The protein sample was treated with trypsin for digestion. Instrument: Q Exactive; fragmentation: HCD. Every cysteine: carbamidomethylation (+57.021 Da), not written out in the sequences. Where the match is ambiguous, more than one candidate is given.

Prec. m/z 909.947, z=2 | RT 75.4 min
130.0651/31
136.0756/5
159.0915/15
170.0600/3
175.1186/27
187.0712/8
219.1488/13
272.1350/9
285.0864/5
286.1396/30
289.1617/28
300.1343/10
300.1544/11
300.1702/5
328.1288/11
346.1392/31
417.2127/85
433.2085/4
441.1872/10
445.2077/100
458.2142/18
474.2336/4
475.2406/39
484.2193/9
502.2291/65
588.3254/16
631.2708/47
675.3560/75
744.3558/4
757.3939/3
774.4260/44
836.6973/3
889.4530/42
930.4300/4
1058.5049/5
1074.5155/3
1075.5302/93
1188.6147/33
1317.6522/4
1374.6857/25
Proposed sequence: (pyro)-QSFVGEIWDVSLWNR (99%)
Modified residues: cyclisation to pyroglutamate on the N-terminus | Calculated monoisotopic mass: 1817.8737 Da
Fragment annotation:
445.21,b(4)
1075.53,y(8)
417.21,a(4)
675.36,y(5)
502.23,b(5)
631.27,b(6)
774.43,y(6)
889.45,y(7)
475.24,y(3)
1188.61,y(9)
346.14,b(3)
286.14,int VGE
289.16,y(2)
175.12,y(1)
1374.69,y(11)
458.21,y(3)-NH3
588.33,y(4)
159.09,imm(W)
300.15,int GEI
328.13,b(3)-H2O
272.14,y(2)-NH3
484.22,b(5)-H2O
187.07,int GE
1058.50,y(8)-NH3
300.17,int IW
744.36,b(7)
474.23,a(5)
930.43,b(8)
433.21,int FVGE
1317.65,y(10)
757.39,y(6)-NH3